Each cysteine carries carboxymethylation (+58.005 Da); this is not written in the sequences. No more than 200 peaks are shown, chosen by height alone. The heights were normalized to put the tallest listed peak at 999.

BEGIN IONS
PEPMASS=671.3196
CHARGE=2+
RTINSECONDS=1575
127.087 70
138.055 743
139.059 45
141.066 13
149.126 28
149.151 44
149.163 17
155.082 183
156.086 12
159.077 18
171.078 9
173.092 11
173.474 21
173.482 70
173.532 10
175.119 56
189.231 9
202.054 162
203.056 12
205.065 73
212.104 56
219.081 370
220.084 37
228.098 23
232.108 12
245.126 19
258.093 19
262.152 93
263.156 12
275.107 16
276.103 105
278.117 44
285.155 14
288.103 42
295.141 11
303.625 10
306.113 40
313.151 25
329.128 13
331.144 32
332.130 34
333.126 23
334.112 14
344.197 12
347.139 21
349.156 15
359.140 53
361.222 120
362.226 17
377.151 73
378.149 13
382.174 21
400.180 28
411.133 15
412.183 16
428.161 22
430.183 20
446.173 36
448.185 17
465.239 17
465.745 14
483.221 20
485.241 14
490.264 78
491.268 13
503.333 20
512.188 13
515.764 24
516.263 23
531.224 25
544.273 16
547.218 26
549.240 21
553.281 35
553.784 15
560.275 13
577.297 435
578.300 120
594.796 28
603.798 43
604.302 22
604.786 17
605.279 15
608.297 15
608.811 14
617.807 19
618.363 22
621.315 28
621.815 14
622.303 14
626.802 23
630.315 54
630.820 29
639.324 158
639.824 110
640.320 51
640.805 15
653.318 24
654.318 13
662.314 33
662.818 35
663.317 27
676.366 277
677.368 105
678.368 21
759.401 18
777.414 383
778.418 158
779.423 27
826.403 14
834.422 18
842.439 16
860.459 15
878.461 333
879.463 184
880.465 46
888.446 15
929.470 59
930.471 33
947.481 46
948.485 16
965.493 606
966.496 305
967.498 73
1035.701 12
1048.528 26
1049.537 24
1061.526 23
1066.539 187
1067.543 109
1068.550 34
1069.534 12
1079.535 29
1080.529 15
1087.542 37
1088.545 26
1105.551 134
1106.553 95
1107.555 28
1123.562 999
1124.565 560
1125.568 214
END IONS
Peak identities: 175.12 (y1 +R), 262.15 (y2 +S), 361.22 (y3 +V), 490.26 (y4 +E), 577.30 (y5 +S), 676.37 (y6 +V), 777.41 (y7 +T), 878.46 (y8 +T), 965.49 (y9 +S), 1066.54 (y10 +T), 1123.56 (y11 +G), 219.08 (b2 +AM(ox)), 276.10 (b3 +G), 377.15 (b4 +T), 245.13 (y2-NH3), 344.20 (y3-NH3), 560.28 (y5-NH3), 759.40 (y7-H2O), 947.48 (y9-H2O), 1048.53 (y10-H2O), 1105.55 (y11-H2O), 553.28 (y11-H2O 2+), 626.80 (y12-H2O 2+), 155.08 (b2-CH4SO), 212.10 (b3-CH4SO), 258.09 (b3-H2O), 313.15 (b4-CH4SO), 359.14 (b4-H2O), 446.17 (b5-H2O), 547.22 (b6-H2O), 349.16 (a4), 639.32 (prec-CH4SO 2+), 662.31 (prec-H2O 2+), 141.07 (int(GT-H2O)), 159.08 (int(GT)), 205.07 (int(M(ox)G)), 288.10 (int(M(ox)GT-H2O)), 306.11 (int(M(ox)GT)), 156.09 (b2-CH4SO M+1), 220.08 (b2 M+1), 263.16 (y2 M+1), 362.23 (y3 M+1), 491.27 (y4 M+1), 553.78 (y11-H2O 2+ M+1), 578.30 (y5 M+1), 639.82 (prec-CH4SO 2+ M+1), 640.32 (prec-CH4SO 2+ M+2), 662.82 (prec-H2O 2+ M+1), 663.32 (prec-H2O 2+ M+2), 677.37 (y6 M+1), 678.37 (y6 M+2), 778.42 (y7 M+1), 779.42 (y7 M+2), 879.46 (y8 M+1), 880.47 (y8 M+2), 948.49 (y9-H2O M+1), 966.50 (y9 M+1), 967.50 (y9 M+2), 1049.54 (y10-H2O M+1), 1067.54 (y10 M+1), 1068.55 (y10 M+2), 1106.55 (y11-H2O M+1), 1107.56 (y11-H2O M+2), 1124.57 (y11 M+1), 1125.57 (y11 M+2)
Best hit: AM(ox)GTSTTVSEVSR, very high, 99%
PTMs: oxidation on M2; Chemical formula: C52H92N16O23S; Mass error: +0.3 ppm; Explained intensity: 75%; Cleavages seen: 11 of 12; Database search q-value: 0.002; Measured neutral mass: 1340.625 Da; Peptide ends: one end was not made by the enzyme; Order taken from the database: A1-M2

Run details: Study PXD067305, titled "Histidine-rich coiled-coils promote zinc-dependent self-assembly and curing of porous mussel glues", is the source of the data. The sample was obtained from Mytilus edulis. Gel bands reduced with DTT, alkylated with iodoacetic acid, trypsin digested; nano-LC on Acclaim PepMap C18, 3 h 2-35% acetonitrile gradient; Orbitrap Fusion, MS1 120,000 resolution, HCD MS2 at top speed. Proteolysis: trypsin. Instrument of acquisition: Orbitrap Fusion.